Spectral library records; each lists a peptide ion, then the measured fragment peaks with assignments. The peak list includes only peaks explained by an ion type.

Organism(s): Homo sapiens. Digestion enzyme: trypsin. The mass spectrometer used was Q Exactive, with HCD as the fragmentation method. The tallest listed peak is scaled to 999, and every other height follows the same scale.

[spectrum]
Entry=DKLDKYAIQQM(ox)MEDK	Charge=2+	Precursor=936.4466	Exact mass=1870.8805
129.102 / 451 "y1-18"
130.086 / 52 "y1-17"
147.112 / 124 "y1"
226.118 / 311 "b2-18"
244.129 / 338 "b2"
262.139 / 252 "y2"
329.218 / 52 "a3"
339.202 / 269 "b3-18"
357.213 / 327 "b3"
373.171 / 92 "y3-18"
391.181 / 94 "y3"
472.239 / 440 "b4"
520.276 / 61 "internal LDKY"
522.222 / 153 "y4"
600.334 / 272 "b5"
605.258 / 92 "y5-64"
669.259 / 126 "y5"
700.828 / 51 "y11(2+)"
733.316 / 66 "y6-64"
745.386 / 260 "b6-18"
758.342 / 63 "y12(2+)"
763.396 / 228 "b6"
780.287 / 50 "y6-17"
782.884 / 65 "y13-64(2+)"
797.312 / 130 "y6"
805.879 / 52 "b13(2+)"
814.885 / 100 "y13(2+)"
816.430 / 118 "b7-18"
834.433 / 248 "b7"
846.933 / 129 "y14-64(2+)"
861.371 / 153 "y7-64"
863.391 / 107 "b14(2+)"
878.933 / 140 "y14(2+)"
904.446 / 999 "parent-64(2+)"
907.358 / 50 "y7-18"
908.348 / 110 "y7-17"
925.373 / 269 "y7"
927.446 / 114 "parent-18(2+)"
927.936 / 222 "parent-17(2+)"
947.518 / 325 "b8"
974.459 / 177 "y8-64"
1038.458 / 219 "y8"
1045.495 / 292 "y9-64"
1075.579 / 130 "b9"
1109.494 / 390 "y9"
1203.633 / 93 "b10"
1208.559 / 371 "y10-64"
1272.556 / 374 "y10"
1336.653 / 119 "y11-64"
1400.651 / 152 "y11"
1451.681 / 154 "y12-64"
1515.679 / 162 "y12"
1546.760 / 49 "b13-64"
1564.769 / 54 "y13-64"
Probability correct: 95%
Competing matches: DKLDKYAIQQMM(ox)EDK [5%]

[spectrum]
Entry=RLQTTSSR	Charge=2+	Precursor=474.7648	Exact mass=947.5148
112.087 / 112 "imm R-17"
157.108 / 93 "y1-18"
158.092 / 132 "y1-17"
175.119 / 330 "y1"
245.124 / 77 "y2-17"
253.166 / 28 "b2-17"
332.156 / 42 "y3-17"
398.250 / 41 "b3"
465.758 / 246 "parent-18(2+)"
466.251 / 999 "parent-17(2+)"
499.298 / 39 "b4"
551.277 / 58 "y5"
600.346 / 88 "b5"
659.381 / 26 "a6"
669.366 / 32 "b6-18"
679.335 / 158 "y6"
687.377 / 112 "b6"
746.414 / 99 "a7"
756.399 / 34 "b7-18"
757.382 / 28 "b7-17"
774.409 / 162 "b7"
792.418 / 296 "y7"
Probability correct: 99%

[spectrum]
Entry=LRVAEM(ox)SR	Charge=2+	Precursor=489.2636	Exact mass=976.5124
102.055 / 10 "imm E"
112.087 / 22 "imm R-17"
158.092 / 35 "y1-17"
175.119 / 87 "y1"
245.123 / 16 "y2-17"
253.166 / 64 "b2-17"
270.192 / 18 "b2"
341.265 / 12 "a3"
345.188 / 20 "y3-64"
457.263 / 999 "parent-64(2+)"
480.253 / 52 "parent-18(2+)"
541.344 / 26 "a5"
545.266 / 23 "y5-64"
569.339 / 45 "b5"
609.262 / 18 "y5"
644.335 / 62 "y6-64"
652.374 / 14 "b6-64"
708.326 / 31 "y6"
716.377 / 13 "b6"
739.408 / 18 "b7-64"
803.408 / 14 "b7"
Probability correct: 99%

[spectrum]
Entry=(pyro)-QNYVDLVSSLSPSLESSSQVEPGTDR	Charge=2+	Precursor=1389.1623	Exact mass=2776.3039
136.075 / 33 "imm Y"
175.119 / 82 "y1"
229.118 / 16 "internal DL"
290.146 / 28 "y2"
300.191 / 15 "internal LVS"
328.187 / 28 "internal VDL"
361.150 / 49 "a3"
378.165 / 62 "internal YVD"
389.145 / 160 "b3"
415.219 / 17 "internal DLVS"
427.218 / 26 "internal PSLE"
448.214 / 21 "y4"
460.218 / 89 "a4"
471.186 / 25 "b4-17"
488.213 / 309 "b4"
514.250 / 25 "internal PSLES"
527.256 / 17 "y5-18"
528.240 / 22 "y5-17"
545.267 / 976 "y5"
586.213 / 43 "b5-17"
603.240 / 999 "b5"
656.298 / 42 "y6-18"
674.309 / 297 "y6"
688.328 / 36 "a6"
716.324 / 656 "b6"
773.378 / 78 "y7"
787.397 / 19 "a7"
798.360 / 19 "b7-17"
815.392 / 447 "b7"
884.414 / 42 "b8-18"
901.438 / 37 "y8"
902.426 / 90 "b8"
971.446 / 21 "b9-18"
988.468 / 54 "y9"
1075.500 / 56 "y10"
1084.528 / 44 "b10-18"
1162.533 / 151 "y11"
1189.572 / 22 "b11"
1291.575 / 97 "y12"
1404.661 / 25 "y13"
1491.692 / 39 "y14"
1570.735 / 35 "y15-18"
1588.743 / 603 "y15"
1657.769 / 27 "y16-18"
1675.776 / 360 "y16"
1788.856 / 62 "y17"
1875.893 / 60 "y18"
1962.926 / 139 "y19"
2061.989 / 23 "y20"
Probability correct: 99%